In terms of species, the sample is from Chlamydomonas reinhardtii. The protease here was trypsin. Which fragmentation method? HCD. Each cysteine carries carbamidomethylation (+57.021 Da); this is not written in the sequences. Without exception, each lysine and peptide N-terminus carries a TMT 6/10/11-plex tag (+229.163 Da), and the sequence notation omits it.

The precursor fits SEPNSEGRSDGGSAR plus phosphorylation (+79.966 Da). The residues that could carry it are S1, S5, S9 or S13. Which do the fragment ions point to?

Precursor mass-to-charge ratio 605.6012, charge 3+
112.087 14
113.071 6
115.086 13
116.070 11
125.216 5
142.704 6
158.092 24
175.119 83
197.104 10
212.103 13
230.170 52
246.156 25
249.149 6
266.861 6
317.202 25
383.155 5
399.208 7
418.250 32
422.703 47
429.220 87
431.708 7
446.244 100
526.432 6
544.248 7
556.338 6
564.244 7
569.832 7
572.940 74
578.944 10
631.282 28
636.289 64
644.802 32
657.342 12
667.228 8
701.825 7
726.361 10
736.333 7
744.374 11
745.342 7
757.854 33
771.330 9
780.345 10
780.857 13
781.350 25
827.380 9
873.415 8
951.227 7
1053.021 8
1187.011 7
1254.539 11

Localized to S13: SEPNSEGRSDGGS[Phospho]AR. b10++ at 644.802 and b12++ at 701.825 will fit S13 but will not fit S9. ion(s): b10++ at 644.802, b5 at 744.374 and b6 at 873.415 | fits: S13 | does not fit: S5. Evidence: b1 at 317.202, b2 at 446.244 and b10++ at 644.802. Fits S13. Does not fit S1.

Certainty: secure, 99%
Peak assignments: [(112.09, "imm. R-NH3"), (158.09, "y1-NH3"), (175.12, "y1"), (212.10, "internal PN"), (230.17, "whole tag"), (246.16, "y2"), (317.20, "b1"), (418.25, "a2"), (422.70, "y9-H3PO4++"), (429.22, "y5-H3PO4"), (446.24, "b2"), (544.25, "y6-H3PO4"), (572.94, "p-H3PO4+++"), (631.28, "y7-H3PO4"), (636.29, "b10-NH3++"), (644.80, "b10++"), (657.34, "b4"), (701.83, "b12++"), (726.36, "b5-H2O"), (736.33, "b13-H3PO4++"), (744.37, "b5"), (873.42, "b6")]